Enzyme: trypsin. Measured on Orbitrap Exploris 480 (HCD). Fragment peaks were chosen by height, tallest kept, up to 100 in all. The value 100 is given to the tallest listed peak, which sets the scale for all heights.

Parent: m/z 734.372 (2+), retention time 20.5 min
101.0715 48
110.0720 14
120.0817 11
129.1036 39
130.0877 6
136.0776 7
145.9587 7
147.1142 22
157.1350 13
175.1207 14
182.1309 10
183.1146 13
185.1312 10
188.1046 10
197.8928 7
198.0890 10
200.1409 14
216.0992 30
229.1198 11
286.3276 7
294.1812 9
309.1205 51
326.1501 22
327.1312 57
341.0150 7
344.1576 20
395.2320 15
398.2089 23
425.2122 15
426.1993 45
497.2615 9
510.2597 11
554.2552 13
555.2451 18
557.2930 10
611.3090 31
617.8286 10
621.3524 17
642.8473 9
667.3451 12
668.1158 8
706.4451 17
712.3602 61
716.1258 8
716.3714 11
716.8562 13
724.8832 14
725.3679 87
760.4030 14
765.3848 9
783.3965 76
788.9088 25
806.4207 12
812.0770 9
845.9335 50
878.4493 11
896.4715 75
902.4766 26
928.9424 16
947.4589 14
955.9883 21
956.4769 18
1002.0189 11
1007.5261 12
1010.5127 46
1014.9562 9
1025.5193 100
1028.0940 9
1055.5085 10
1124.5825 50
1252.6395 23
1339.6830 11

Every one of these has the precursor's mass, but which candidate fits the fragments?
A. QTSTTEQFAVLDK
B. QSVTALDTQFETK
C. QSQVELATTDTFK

QSQVELATTDTFK (C).

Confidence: near certain
Fragment annotation: 147.1142 y1, 294.1812 y2, 395.2320 y3, 510.2597 y4, 611.3090 y5, 712.3602 y6, 783.3965 y7, 896.4715 y8, 1025.5193 y9, 1124.5825 y10, 1252.6395 y11, 1339.6830 y12, 216.0992 b2, 344.1576 b3, 129.1036 y1-18, 130.0877 y1-17, 765.3848 y7-18, 1007.5261 y9-18, 617.8286 y11-18^2+, 198.0890 b2-18, 326.1501 b3-18, 327.1312 b3-17, 425.2122 b4-18, 426.1993 b4-17, 554.2552 b5-18, 555.2451 b5-17, 667.3451 b6-18, 1055.5085 b10-18, 101.0715 a1, 188.1046 a2, 725.3679 precursor-18^2+, 157.1350 internal-LA-28, 185.1312 internal-LA, 229.1198 internal-VE, 120.0817 imm F